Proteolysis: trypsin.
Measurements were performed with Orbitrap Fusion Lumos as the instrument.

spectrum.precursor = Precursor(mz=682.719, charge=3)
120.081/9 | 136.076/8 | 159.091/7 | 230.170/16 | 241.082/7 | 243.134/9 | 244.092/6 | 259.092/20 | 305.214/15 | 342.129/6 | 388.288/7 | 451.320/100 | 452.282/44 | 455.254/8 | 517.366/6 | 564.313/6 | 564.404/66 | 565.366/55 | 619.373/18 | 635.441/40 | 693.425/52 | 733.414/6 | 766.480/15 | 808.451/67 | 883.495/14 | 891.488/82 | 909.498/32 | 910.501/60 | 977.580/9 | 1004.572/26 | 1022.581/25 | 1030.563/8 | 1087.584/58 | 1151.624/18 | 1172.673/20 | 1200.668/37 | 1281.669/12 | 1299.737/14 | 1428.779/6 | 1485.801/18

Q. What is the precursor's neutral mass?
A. M = (m/z − 1.00728) × 3 = 2045.135 Da.

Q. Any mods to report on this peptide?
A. Yes. To report: a TMTpro tag on the N-terminus and a TMTpro tag on K12.

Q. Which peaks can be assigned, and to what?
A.
mz,ion
120.08,imm. F
241.08,int. EE-18
243.13,int. IE
244.09,int. QD
259.09,int. EE
305.21,whole tag
451.32,y1
452.28,b1
564.40,y2
565.37,b2
635.44,y3
693.43,b3
766.48,y4
808.45,b4
891.49,b5-18
909.50,b5
1004.57,b6-18
1022.58,b6
1151.62,b7

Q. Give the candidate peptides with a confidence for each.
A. [+304.2071]-FLQDTIEEMALK[+304.2071]
Confidence: 0.99